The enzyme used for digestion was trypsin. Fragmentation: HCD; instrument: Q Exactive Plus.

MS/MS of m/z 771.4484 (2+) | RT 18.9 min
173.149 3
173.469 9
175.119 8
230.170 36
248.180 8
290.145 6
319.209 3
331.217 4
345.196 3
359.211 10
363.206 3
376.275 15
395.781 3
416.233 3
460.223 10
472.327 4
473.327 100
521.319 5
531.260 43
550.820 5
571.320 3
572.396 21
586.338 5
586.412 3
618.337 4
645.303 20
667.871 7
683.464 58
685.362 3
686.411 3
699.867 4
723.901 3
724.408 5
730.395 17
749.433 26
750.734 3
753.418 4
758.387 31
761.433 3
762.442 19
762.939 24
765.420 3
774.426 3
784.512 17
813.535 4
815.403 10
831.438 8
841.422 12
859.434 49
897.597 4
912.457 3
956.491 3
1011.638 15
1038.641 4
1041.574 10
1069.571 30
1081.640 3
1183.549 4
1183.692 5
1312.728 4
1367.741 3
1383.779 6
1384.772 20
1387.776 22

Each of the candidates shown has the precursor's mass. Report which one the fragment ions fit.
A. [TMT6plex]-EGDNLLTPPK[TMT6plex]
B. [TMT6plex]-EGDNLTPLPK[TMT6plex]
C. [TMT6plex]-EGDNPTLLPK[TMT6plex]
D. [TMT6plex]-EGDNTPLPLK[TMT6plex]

B fits best.

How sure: near certain
Annotation:
376.275  y1
473.327  y2
586.412  y3
683.464  y4
784.512  y5
897.597  y6
1011.638  y7
1183.692  y9
359.211  b1
416.233  b2
531.260  b3
645.303  b4
758.387  b5
859.434  b6
956.491  b7
1069.571  b8
841.422  b6-H2O
331.217  a1
730.395  a5
831.438  a6
1041.574  a8
762.442  parent-H2O²⁺
762.939  parent-NH3²⁺
230.170  whole tag